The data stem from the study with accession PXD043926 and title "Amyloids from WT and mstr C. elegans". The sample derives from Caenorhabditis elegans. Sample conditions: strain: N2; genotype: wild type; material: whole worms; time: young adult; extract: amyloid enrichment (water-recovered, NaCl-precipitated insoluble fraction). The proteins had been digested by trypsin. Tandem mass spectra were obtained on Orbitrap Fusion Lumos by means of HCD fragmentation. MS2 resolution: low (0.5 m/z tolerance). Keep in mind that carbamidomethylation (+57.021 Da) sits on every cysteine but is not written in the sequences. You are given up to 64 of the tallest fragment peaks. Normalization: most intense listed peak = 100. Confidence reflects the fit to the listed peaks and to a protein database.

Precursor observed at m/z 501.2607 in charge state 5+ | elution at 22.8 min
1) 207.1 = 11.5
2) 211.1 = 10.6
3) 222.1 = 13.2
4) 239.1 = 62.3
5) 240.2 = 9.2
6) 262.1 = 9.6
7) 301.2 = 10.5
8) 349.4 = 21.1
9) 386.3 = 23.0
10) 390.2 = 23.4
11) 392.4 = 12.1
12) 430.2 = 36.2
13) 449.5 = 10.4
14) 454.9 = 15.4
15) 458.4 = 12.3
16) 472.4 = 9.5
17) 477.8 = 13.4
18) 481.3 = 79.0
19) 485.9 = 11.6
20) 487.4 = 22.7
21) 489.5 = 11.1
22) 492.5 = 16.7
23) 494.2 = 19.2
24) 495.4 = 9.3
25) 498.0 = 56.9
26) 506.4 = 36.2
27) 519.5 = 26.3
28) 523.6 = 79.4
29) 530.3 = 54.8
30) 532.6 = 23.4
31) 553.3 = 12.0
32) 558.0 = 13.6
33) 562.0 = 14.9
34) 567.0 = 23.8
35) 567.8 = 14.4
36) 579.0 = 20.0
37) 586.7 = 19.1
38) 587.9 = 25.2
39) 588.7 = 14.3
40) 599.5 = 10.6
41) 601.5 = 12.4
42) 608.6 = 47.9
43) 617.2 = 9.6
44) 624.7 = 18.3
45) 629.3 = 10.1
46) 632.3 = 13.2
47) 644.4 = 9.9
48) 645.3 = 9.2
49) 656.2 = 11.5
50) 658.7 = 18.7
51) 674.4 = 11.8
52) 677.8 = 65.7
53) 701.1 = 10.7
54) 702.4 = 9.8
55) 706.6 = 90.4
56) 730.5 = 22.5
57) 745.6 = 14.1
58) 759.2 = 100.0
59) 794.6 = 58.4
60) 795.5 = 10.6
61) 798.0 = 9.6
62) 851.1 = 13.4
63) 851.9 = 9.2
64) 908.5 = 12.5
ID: THFSGSGKLAGGDIEHYLLEKSR
Reliability: 0.99
Also possible: none in contention
PTMs: none | Chemical formula: C110H172N32O35 | Mass error: +0.3 ppm | Matched intensity: 57% | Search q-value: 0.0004 | Precursor neutral mass: 2501.267 Da | Stretches of unproven order: T1-H2, G12-D13, I14-E15, S22-R23
Annotated peaks:
- a2+, 211.1
- b2+, 239.1
- y2+, 262.1
- b3+, 386.3
- y3+, 390.2
- b9++, 458.4
- precursor-H2O^5, 498.0
- y13+++, 506.4
- y4+, 519.5
- y8++, 523.6
- b5+, 530.3
- b13++, 608.6
- b6+, 617.2
- y5+, 632.3
- b7+, 674.4
- y19+++, 677.8
- y20+++, 706.6
- y12++, 730.5
- y6+, 745.6
- y13++, 759.2
- y14++, 794.6
- b16++, 798.0
- y15++, 851.1
- y7+, 908.5